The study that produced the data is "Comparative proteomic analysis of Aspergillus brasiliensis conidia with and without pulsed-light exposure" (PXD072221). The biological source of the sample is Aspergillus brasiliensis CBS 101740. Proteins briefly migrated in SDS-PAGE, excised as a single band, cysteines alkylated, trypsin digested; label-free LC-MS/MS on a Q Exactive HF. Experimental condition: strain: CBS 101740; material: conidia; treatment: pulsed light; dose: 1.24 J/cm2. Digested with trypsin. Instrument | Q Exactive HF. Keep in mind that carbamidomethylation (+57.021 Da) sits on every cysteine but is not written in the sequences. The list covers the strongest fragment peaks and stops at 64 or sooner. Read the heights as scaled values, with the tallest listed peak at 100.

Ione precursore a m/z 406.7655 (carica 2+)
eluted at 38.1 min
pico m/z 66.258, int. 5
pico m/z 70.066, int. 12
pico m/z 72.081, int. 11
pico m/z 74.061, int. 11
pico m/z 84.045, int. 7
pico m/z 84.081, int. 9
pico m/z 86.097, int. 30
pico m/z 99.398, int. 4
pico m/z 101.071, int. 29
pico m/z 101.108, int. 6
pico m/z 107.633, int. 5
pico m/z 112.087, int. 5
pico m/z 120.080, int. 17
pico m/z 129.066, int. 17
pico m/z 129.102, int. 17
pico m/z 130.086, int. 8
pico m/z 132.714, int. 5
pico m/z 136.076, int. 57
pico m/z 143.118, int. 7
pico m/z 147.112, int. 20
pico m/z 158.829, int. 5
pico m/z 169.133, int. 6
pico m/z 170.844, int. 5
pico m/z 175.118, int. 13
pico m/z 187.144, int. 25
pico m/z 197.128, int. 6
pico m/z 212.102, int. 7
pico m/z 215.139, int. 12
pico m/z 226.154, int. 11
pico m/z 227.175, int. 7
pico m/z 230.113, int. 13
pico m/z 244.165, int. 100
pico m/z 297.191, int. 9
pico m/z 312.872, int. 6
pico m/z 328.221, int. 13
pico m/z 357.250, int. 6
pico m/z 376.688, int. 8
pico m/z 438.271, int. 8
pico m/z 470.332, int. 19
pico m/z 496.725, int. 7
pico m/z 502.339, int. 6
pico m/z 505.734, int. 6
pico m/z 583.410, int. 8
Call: GATLLIPK (near certain, 99%)
Modifications: none
Theoretical neutral mass: 811.5167 Da
Bond coverage: 6 of 7
Protein match: Fatty acid synthase subunit alpha (ASPBRDRAFT_205359, A0A1L9UUG5)
Species: Aspergillus brasiliensis
Precursor neutral mass: 811.516 Da
Order taken from the database: G1-A2
Peak labels:
pico m/z 66.258, int. 5 n/a
pico m/z 70.066, int. 12 P immonium
pico m/z 72.081, int. 11 n/a
pico m/z 74.061, int. 11 T immonium
pico m/z 84.045, int. 7 n/a
pico m/z 84.081, int. 9 K-NH3 immonium
pico m/z 86.097, int. 30 L/I immonium
pico m/z 99.398, int. 4 n/a
pico m/z 101.071, int. 29 a2
pico m/z 101.108, int. 6 K immonium
pico m/z 107.633, int. 5 n/a
pico m/z 112.087, int. 5 n/a
pico m/z 120.080, int. 17 n/a
pico m/z 129.066, int. 17 b2
pico m/z 129.102, int. 17 y1-H2O
pico m/z 130.086, int. 8 y1-NH3
pico m/z 132.714, int. 5 n/a
pico m/z 136.076, int. 57 n/a
pico m/z 143.118, int. 7 n/a
pico m/z 147.112, int. 20 y1
pico m/z 158.829, int. 5 n/a
pico m/z 169.133, int. 6 n/a
pico m/z 170.844, int. 5 n/a
pico m/z 175.118, int. 13 n/a
pico m/z 187.144, int. 25 internal-TL-CO
pico m/z 197.128, int. 6 internal-TL-H2O
pico m/z 212.102, int. 7 b3-H2O
pico m/z 215.139, int. 12 internal-TL
pico m/z 226.154, int. 11 y2-H2O
pico m/z 227.175, int. 7 internal-LL
pico m/z 230.113, int. 13 b3
pico m/z 244.165, int. 100 y2
pico m/z 297.191, int. 9 n/a
pico m/z 312.872, int. 6 n/a
pico m/z 328.221, int. 13 internal-TLL
pico m/z 357.250, int. 6 y3
pico m/z 376.688, int. 8 n/a
pico m/z 438.271, int. 8 b5-H2O
pico m/z 470.332, int. 19 y4
pico m/z 496.725, int. 7 n/a
pico m/z 502.339, int. 6 n/a
pico m/z 505.734, int. 6 n/a
pico m/z 583.410, int. 8 y5